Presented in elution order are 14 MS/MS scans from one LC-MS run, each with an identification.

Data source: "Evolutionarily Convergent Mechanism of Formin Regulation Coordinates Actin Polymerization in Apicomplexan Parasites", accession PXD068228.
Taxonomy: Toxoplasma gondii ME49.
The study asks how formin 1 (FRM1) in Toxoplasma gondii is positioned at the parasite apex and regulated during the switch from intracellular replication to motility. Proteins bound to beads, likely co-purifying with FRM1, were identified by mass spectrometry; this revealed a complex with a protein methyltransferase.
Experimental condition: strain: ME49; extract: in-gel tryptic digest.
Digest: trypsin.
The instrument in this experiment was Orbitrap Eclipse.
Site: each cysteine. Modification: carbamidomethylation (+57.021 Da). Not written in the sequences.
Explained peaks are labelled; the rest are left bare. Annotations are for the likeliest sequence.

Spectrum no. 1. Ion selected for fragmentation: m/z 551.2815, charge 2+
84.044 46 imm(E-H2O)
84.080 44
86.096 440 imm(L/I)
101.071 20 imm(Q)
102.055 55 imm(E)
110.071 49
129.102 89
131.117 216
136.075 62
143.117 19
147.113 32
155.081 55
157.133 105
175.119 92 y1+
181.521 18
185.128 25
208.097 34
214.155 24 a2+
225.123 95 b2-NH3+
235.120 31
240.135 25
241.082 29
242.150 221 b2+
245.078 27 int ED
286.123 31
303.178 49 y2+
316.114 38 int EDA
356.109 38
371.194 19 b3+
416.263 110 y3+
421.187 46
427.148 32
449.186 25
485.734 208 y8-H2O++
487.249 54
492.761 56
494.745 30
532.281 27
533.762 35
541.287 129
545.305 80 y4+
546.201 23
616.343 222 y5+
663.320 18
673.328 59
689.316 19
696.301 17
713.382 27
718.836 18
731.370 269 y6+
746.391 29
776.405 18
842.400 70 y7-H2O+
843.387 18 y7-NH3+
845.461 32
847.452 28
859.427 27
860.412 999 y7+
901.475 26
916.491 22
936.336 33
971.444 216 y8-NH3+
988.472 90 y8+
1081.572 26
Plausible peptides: {"LQEDAELQR": "very strong"}
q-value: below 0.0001
Protein's organism: Toxoplasma gondii
Neutral mass: 1100.548 Da
Stretches of unproven order: none

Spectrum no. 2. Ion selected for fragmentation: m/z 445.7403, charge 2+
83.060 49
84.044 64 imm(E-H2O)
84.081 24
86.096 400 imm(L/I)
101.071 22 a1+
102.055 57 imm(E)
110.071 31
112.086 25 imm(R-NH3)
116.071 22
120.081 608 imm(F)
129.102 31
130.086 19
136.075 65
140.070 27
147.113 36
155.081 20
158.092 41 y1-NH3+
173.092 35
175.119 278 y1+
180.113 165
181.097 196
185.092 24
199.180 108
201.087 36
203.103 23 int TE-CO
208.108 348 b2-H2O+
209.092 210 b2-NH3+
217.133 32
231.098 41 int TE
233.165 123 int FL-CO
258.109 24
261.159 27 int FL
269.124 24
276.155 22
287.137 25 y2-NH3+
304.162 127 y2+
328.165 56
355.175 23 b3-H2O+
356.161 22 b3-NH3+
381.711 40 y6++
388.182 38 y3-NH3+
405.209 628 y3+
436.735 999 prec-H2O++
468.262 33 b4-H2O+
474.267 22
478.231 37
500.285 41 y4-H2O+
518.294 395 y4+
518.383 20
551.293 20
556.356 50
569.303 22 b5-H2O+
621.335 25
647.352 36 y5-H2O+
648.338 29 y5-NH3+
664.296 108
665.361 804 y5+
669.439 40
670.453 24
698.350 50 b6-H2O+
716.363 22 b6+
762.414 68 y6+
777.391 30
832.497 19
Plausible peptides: {"QPFLTER": "very strong"}
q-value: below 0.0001
Protein's organism: Toxoplasma gondii
Neutral mass: 889.466 Da
Stretches of unproven order: none

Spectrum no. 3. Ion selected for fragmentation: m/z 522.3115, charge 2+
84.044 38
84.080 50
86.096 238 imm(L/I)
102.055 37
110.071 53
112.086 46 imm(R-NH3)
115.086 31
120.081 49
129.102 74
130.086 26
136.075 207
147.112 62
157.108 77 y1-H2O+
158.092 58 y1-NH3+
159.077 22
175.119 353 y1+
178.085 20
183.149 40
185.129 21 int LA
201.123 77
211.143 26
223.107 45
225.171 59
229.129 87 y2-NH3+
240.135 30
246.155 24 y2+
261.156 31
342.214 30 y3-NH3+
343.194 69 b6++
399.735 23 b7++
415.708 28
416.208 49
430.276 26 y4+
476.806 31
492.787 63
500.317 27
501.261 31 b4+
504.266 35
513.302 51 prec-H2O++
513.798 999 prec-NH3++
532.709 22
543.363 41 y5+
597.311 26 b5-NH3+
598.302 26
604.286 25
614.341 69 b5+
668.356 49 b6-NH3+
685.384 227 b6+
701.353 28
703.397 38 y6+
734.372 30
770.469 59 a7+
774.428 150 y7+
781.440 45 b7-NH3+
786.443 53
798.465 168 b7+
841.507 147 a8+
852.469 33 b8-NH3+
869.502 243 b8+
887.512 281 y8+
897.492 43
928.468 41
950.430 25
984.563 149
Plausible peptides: {"RLACIALAR": "very strong"}
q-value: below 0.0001
Protein's organism: Toxoplasma gondii
Neutral mass: 1042.608 Da
Stretches of unproven order: none

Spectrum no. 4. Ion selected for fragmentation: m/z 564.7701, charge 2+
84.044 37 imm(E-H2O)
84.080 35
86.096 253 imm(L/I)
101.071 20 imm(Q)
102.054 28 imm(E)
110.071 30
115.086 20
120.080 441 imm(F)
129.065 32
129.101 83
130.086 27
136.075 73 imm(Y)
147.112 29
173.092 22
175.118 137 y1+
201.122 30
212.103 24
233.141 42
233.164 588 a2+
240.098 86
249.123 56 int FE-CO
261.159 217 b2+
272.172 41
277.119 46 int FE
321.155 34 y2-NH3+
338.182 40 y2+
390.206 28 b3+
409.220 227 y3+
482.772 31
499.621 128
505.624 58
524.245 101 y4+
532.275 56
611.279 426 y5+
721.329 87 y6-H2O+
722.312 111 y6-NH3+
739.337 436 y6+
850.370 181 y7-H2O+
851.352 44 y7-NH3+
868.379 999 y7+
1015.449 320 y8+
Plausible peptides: {"LFEQSDAYR": "very strong"}
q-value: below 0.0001
Protein's organism: Toxoplasma gondii
Neutral mass: 1127.526 Da
Stretches of unproven order: none

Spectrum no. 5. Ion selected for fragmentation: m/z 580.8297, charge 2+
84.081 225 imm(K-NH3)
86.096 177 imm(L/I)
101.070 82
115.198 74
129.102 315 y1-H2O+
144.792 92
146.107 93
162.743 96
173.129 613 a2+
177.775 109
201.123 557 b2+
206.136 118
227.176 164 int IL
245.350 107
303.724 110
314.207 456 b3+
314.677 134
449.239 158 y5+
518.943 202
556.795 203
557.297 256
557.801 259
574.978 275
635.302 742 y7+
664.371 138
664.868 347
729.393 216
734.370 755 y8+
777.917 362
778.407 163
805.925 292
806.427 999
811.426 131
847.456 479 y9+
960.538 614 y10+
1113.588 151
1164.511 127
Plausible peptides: {"TVILVGETGSGK": "strong"}
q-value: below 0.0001
Protein's organism: Toxoplasma gondii
Neutral mass: 1159.645 Da
Stretches of unproven order: T1-V2, G6-E7, T8-K12

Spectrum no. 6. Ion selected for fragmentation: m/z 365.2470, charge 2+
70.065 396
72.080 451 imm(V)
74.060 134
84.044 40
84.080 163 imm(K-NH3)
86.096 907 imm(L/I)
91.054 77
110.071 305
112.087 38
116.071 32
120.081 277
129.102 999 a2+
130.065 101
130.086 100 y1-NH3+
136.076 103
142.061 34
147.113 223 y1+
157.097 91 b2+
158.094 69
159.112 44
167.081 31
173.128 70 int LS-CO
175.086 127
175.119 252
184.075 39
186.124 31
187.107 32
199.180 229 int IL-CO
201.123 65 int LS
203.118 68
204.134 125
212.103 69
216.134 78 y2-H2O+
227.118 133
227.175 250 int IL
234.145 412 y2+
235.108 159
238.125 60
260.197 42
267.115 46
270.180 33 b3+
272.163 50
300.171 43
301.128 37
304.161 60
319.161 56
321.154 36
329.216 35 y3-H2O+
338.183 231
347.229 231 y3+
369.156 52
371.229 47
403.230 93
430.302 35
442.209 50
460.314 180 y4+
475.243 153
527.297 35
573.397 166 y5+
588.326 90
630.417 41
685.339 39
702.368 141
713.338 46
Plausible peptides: {"GVILLSK": "strong"}
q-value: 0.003
Protein's organism: Toxoplasma gondii
Neutral mass: 728.479 Da
Stretches of unproven order: G1-V2

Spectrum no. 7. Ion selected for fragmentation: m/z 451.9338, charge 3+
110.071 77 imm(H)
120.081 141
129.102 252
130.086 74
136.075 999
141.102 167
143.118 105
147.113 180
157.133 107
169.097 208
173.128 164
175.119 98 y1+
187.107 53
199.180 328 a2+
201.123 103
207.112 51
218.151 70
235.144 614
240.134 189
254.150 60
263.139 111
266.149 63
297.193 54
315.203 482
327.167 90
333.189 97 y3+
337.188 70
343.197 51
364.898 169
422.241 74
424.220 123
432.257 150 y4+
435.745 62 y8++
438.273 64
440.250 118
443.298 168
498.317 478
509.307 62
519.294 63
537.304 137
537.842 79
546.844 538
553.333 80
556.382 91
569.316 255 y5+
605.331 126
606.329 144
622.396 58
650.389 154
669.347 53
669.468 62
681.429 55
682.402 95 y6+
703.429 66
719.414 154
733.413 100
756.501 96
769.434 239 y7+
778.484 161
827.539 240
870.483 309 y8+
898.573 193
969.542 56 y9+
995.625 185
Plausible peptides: {"IIGTVTSLHVSAR": "very strong"}
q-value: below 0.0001
Protein's organism: Toxoplasma gondii
Neutral mass: 1352.780 Da
Stretches of unproven order: I1-T4, S11-A12
Probable second peptide in the scan: VYPPAASLIKPAK, charge 3, m/z 452.27; its peaks: y1+ 147.113, y2+ 218.151, b2+ 263.139, y3+ 315.203, y4+ 443.298, y5+ 556.382, y6+ 669.468, y7+ 756.501, y8+ 827.539, y9+ 898.573, y10+ 995.625

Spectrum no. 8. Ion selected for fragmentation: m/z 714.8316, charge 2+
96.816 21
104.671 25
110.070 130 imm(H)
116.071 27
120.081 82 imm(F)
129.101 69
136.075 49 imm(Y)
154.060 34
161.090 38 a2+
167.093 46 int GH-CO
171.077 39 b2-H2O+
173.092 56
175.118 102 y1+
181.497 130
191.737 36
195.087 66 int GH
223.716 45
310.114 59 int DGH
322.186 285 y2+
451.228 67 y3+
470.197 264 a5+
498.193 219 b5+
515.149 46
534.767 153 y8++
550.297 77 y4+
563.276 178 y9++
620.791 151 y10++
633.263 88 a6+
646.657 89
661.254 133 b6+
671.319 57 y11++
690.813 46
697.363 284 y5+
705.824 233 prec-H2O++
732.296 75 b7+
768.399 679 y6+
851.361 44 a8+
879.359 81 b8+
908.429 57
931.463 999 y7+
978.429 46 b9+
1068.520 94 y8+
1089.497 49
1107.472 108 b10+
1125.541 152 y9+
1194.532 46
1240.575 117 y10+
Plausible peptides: {"STDGHYAFVEFR": "very strong"}
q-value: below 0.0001
Protein's organism: Toxoplasma gondii
Neutral mass: 1427.649 Da
Stretches of unproven order: none

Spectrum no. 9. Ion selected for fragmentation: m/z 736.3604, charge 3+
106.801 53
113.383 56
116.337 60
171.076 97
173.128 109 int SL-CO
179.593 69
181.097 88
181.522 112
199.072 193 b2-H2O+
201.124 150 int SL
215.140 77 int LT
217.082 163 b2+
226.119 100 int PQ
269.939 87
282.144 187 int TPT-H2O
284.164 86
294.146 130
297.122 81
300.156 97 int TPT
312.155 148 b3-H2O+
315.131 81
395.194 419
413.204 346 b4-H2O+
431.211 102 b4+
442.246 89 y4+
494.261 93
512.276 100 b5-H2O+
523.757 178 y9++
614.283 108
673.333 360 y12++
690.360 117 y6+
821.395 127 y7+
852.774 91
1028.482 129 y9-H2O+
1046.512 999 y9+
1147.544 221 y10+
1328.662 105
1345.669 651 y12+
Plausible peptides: {"ESLTVGSSTPTTPQMTFGTHK": "strong"}
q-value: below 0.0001
Protein's organism: Toxoplasma gondii
Neutral mass: 2206.059 Da
Stretches of unproven order: E1-S2, L3-T4, V5-T9, P10-T11, P13-Q14, T16-F17, G18-K21

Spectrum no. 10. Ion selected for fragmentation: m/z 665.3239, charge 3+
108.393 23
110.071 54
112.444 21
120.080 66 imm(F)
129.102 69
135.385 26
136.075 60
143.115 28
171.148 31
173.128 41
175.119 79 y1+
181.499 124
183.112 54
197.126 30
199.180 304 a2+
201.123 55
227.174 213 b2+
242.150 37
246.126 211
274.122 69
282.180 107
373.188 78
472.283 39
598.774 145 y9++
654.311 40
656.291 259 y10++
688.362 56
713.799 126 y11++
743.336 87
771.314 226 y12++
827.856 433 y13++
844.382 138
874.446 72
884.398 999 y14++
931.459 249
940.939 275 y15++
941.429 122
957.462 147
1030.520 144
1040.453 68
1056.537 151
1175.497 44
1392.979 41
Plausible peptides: {"ILLLDDDRANCVNFCR": "very strong"}
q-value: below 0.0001
Protein's organism: Toxoplasma gondii
Neutral mass: 1992.950 Da
Stretches of unproven order: R8-C15

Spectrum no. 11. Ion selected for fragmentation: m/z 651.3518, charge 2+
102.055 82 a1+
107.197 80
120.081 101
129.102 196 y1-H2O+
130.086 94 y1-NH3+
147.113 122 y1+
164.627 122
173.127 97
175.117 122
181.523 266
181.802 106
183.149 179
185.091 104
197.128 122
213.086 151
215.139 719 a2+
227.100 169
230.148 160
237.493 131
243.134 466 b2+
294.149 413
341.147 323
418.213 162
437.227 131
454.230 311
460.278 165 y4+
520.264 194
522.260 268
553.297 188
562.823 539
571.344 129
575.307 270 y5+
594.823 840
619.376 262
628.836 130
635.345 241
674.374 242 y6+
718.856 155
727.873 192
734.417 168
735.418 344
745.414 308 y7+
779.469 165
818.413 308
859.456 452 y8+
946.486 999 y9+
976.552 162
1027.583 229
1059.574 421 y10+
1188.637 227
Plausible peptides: {"ELISNAVDALEK": "very strong"}
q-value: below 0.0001
Protein's organism: Toxoplasma gondii
Neutral mass: 1300.689 Da
Stretches of unproven order: E1-L2, A9-E11

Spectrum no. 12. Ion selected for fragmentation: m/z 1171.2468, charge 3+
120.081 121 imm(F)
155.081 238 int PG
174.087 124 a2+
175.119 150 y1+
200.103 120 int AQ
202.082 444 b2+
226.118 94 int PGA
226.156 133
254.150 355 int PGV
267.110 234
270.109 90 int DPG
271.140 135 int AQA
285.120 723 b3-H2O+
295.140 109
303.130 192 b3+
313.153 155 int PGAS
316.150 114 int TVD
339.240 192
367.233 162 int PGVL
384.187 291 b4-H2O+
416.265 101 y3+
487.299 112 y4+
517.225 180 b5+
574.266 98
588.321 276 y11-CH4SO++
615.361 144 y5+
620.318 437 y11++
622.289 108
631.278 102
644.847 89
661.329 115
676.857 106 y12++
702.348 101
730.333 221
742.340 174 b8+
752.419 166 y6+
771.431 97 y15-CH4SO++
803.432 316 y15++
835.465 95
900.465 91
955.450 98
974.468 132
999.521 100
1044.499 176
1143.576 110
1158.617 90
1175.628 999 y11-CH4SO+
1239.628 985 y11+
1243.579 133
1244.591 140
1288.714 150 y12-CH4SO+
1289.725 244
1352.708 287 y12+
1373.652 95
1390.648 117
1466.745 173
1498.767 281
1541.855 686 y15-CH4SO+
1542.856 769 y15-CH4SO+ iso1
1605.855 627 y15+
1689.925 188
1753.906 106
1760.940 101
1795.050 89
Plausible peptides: {"NSTVDPGASSSSGVSGVAQAFPGVLPGSVM(+15.99)HQALQR": "strong"}
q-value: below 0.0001
Protein's organism: Toxoplasma gondii
Neutral mass: 3510.719 Da
Stretches of unproven order: N1-S2, V4-D5, P6-A8, S9-F21, P22-V24, P26-M30, L34-Q35

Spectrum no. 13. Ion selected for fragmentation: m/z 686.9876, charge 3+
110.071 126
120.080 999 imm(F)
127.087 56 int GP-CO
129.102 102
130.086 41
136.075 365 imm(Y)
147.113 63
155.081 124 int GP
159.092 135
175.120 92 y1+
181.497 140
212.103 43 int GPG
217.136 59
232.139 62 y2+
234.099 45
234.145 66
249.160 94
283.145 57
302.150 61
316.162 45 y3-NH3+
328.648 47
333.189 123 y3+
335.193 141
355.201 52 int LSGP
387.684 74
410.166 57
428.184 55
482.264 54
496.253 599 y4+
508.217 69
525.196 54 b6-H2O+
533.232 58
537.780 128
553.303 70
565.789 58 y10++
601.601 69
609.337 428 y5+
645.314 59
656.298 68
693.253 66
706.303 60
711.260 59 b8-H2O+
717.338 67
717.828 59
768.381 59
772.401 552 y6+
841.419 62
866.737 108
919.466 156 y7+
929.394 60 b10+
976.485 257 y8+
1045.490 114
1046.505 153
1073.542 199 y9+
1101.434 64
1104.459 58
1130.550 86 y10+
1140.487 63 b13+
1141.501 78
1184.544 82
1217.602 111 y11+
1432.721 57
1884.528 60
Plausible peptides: {"EDGPGSEGLSGPGFYLYTGR": "very strong"}
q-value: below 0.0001
Protein's organism: Toxoplasma gondii
Neutral mass: 2057.941 Da
Stretches of unproven order: E1-L9
Probable second peptide in the scan: FPGTHDFFDFVHNHGGYTNAFTSK, charge 4, m/z 686.56; its peaks: y1+ 147.113, y2+ 234.145, b3+ 302.150, y3+ 335.193, y4+ 482.264, y5+ 553.303

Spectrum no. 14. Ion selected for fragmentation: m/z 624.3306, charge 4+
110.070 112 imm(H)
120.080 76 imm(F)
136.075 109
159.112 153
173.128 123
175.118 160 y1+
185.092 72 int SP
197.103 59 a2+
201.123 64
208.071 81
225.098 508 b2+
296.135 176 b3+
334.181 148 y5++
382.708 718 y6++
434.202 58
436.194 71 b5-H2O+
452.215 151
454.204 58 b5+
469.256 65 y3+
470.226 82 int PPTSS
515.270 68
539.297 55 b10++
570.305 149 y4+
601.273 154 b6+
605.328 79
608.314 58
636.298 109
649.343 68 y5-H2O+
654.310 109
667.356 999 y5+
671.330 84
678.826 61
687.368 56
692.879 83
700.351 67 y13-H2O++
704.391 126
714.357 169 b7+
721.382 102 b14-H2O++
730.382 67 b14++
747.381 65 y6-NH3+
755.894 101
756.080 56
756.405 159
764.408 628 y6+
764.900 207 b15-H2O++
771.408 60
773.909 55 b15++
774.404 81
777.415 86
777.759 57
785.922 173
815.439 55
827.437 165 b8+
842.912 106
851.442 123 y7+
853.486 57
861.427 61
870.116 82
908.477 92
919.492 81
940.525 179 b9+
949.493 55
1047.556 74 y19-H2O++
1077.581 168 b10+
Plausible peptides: {"SHASAFLLLHPPTSSPSPPTFFR": "very strong"}
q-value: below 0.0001
Protein's organism: Toxoplasma gondii
Neutral mass: 2493.293 Da
Stretches of unproven order: S1-H2, S4-A5, P11-S14